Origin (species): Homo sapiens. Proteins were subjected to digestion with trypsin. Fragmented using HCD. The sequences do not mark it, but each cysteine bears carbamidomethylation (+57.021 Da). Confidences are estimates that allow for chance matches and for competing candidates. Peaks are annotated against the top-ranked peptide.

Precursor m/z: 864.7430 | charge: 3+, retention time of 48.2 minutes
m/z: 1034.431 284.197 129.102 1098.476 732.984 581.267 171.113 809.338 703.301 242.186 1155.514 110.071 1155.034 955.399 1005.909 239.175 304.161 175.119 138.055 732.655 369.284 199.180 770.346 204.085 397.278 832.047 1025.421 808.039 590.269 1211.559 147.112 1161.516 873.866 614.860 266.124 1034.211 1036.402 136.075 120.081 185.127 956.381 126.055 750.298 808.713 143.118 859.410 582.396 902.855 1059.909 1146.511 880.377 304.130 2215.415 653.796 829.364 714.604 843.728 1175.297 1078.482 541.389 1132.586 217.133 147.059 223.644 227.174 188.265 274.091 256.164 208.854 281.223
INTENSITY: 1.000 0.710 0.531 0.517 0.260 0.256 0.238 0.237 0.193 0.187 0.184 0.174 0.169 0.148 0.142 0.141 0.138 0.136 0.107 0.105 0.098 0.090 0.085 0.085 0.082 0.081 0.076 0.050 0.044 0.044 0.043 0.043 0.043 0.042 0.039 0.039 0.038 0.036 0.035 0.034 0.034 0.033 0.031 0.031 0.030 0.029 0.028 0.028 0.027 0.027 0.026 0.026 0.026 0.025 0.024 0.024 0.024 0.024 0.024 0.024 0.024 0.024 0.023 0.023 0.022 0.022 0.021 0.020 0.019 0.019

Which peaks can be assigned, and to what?
y16^2 1034.43; b3 284.20; y17^2 1098.48; y8^2 581.27; b2 171.11; y12^2 809.34; y10^2 703.30; internal-IK 242.19; y14^2 955.40; y15^2 1005.91; y2 304.16; y1 175.12; a4 369.28; internal-II-CO 199.18; y18^3 770.35; b4 397.28; y16-H2O^2 1025.42; y19^3 808.04; y19^2 1211.56; y8 1161.52; y13^2 873.87; imm(Y) 136.08; internal-AI 185.13; a2 143.12; b6 582.40; y18-NH3^2 1146.51; internal-II 227.17

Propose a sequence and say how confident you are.
VAIIKGTYEPDEDWEEQREER
Estimated confidence: 99%